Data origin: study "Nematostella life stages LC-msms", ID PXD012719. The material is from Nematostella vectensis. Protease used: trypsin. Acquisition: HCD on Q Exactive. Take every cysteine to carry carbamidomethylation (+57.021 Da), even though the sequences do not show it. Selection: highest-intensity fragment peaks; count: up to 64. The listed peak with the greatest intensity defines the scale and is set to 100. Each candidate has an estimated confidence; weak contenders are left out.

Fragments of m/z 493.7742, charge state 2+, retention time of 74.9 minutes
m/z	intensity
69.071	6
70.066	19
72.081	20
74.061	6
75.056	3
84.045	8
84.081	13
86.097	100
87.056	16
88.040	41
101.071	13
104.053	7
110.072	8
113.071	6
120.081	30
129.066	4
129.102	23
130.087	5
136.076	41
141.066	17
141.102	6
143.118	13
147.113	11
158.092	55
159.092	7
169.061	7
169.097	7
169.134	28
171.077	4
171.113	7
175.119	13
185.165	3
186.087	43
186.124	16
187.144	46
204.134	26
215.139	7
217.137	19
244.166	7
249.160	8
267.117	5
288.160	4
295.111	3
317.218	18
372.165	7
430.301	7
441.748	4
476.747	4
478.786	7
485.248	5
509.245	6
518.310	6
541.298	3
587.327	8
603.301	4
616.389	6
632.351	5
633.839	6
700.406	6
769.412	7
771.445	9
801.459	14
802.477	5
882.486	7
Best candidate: NAGQWLLGK, 99%
Modifications: none
Calculated monoisotopic mass: 985.5345 Da
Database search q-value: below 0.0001
Organism: Nematostella vectensis
Ions assigned:
69.071	6	n/a
70.066	19	n/a
72.081	20	n/a
74.061	6	n/a
75.056	3	n/a
84.045	8	immonium Q-NH3
84.081	13	immonium K-NH3
86.097	100	immonium L/I
87.056	16	a1
88.040	41	n/a
101.071	13	immonium Q
104.053	7	n/a
110.072	8	n/a
113.071	6	n/a
120.081	30	n/a
129.066	4	n/a
129.102	23	y1-H2O
130.087	5	y1-NH3
136.076	41	n/a
141.066	17	n/a
141.102	6	n/a
143.118	13	n/a
147.113	11	y1
158.092	55	a2
159.092	7	immonium W
169.061	7	b2-NH3
169.097	7	n/a
169.134	28	n/a
171.077	4	n/a
171.113	7	n/a
175.119	13	n/a
185.165	3	n/a
186.087	43	b2
186.124	16	y2-H2O
187.144	46	n/a
204.134	26	y2
215.139	7	n/a
217.137	19	n/a
244.166	7	n/a
249.160	8	n/a
267.117	5	n/a
288.160	4	n/a
295.111	3	n/a
317.218	18	y3
372.165	7	int GQW
430.301	7	y4
441.748	4	n/a
476.747	4	n/a
478.786	7	n/a
485.248	5	int GQWL
509.245	6	n/a
518.310	6	n/a
541.298	3	n/a
587.327	8	n/a
603.301	4	n/a
616.389	6	n/a
632.351	5	n/a
633.839	6	n/a
700.406	6	n/a
769.412	7	n/a
771.445	9	n/a
801.459	14	y7
802.477	5	n/a
882.486	7	n/a